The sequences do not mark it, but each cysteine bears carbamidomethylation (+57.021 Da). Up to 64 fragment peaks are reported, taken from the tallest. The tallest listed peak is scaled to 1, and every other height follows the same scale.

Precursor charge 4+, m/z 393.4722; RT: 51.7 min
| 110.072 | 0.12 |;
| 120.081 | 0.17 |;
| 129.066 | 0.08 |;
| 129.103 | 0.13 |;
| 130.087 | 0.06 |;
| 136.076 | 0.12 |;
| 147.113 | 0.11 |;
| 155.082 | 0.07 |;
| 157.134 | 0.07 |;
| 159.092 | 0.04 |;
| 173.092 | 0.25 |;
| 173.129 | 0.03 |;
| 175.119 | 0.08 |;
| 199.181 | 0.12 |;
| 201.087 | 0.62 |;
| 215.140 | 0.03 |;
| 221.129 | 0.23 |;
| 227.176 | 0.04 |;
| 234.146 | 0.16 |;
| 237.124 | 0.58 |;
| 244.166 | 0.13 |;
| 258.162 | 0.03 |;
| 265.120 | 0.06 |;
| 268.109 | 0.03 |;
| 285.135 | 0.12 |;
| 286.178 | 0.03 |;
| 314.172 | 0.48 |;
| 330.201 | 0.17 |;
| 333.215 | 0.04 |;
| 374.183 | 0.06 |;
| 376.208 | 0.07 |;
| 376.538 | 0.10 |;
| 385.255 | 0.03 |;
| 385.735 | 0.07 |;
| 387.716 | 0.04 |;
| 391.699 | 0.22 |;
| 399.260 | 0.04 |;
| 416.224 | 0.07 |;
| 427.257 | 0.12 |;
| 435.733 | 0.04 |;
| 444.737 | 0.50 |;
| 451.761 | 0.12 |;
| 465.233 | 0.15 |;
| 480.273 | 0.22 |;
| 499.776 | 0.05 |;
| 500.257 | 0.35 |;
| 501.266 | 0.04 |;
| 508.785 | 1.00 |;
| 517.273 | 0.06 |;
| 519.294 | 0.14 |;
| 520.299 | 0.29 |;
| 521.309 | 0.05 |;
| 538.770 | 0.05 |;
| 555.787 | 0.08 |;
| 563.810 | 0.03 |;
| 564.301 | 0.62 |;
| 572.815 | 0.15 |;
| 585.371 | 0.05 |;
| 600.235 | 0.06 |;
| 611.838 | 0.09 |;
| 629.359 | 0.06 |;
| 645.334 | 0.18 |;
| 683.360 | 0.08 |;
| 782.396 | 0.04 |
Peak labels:
129.103,y(1)-18
130.087,y(1)-17
147.113,y(1)
173.092,a(2)
199.181,internal-LL-28
201.087,b(2)
227.176,internal-LL
286.178,a(3)
314.172,b(3)
385.735,y(6)-17(2+)
399.260,a(4)
427.257,b(4)
451.761,y(7)(2+)
480.273,y(8)(2+)
499.776,y(9)-18(2+)
508.785,y(9)(2+)
563.810,y(10)-18(2+)
564.301,y(10)-17(2+)
572.815,y(10)(2+)
629.359,y(11)(2+)
Likeliest peptide: AELLQGGDSLRQRK, probability 99%
Formula: C65H115N23O22 | Calculated mass: 1569.8587 Da | Intensity explained: 45% | Protein match: Vesicle transport protein SEC20 (Bnip1, Q6QD59) | Position in protein: 112-125 | Observed mass: 1569.860 Da | Order not shown by the fragments: A1-E2, D8-R13

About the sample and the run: The sample material stems from Mus musculus. Sample conditions: material: primary hepatocytes; genotype: liver-specific Cluh knockout. Proteolysis: trypsin. MS2 spectra: HCD, acquired on Q Exactive.